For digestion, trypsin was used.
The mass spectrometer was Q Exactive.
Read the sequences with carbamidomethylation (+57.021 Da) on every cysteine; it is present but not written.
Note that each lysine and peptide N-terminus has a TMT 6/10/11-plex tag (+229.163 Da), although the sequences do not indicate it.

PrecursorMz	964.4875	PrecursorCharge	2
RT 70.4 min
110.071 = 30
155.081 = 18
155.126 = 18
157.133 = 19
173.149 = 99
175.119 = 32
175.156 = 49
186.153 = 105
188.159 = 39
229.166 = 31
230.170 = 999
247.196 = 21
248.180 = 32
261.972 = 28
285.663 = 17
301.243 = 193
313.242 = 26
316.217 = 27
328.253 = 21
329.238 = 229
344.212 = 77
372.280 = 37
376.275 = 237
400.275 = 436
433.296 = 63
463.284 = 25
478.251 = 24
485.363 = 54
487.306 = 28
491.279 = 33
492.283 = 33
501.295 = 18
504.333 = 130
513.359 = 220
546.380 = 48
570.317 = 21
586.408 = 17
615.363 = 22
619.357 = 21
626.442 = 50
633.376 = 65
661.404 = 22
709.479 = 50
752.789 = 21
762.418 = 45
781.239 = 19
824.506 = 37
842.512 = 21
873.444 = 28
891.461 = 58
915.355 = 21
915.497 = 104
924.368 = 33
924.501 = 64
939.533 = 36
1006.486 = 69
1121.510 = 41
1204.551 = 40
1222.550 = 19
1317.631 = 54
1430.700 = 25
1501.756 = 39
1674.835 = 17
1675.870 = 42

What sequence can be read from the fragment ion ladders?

With m/z 964.4875 and charge 2+, the precursor has a neutral mass of 1926.960 Da.

y ladder from the C-terminus, baseline water + proton = 19.018:
y1 376.275: +357.257 = K(+229.16)
y2 504.333: +128.058 = Q
y3 633.376: +129.043 = E
y4 762.418: +129.042 = E
y5 891.461: +129.043 = E
y6 1006.486: +115.025 = D
y7 1121.510: +115.024 = D
The last y ion falls 806.46 short of MH+, which corresponds to a gap, left open

We read the b series from the N-terminus, starting from a proton (1.007):
b1 329.238: +328.231 = V with the terminal +229.16
b2 400.275: +71.037 = A
b3 513.359: +113.084 = L/I
b4 626.442: +113.083 = L/I

Given the precursor mass, the b ion at 626.442 and the y ion at 1121.510 break bonds that are 181.02 apart: T(+79.97)

The matched sequence, VAILT(ph)DDEEEQK, has a theoretical mass of 1926.959 Da. Telling L from I takes more than these masses.

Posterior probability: 99%
Ion assignments:
* 376.28 = y1
* 504.33 = y2
* 633.38 = y3
* 762.42 = y4
* 891.46 = y5
* 1006.49 = y6
* 1121.51 = y7
* 329.24 = b1
* 400.28 = b2
* 513.36 = b3
* 626.44 = b4
* 487.31 = y2-NH3
* 615.36 = y3-H2O
* 873.44 = y5-H2O
* 1204.55 = y8-H3PO4
* 1317.63 = y9-H3PO4
* 1501.76 = y11-H3PO4
* 709.48 = b5-H3PO4
* 824.51 = b6-H3PO4
* 939.53 = b7-H3PO4
* 301.24 = a1
* 372.28 = a2
* 485.36 = a3
* 915.50 = precursor-H3PO4^2+
* 230.17 = whole tag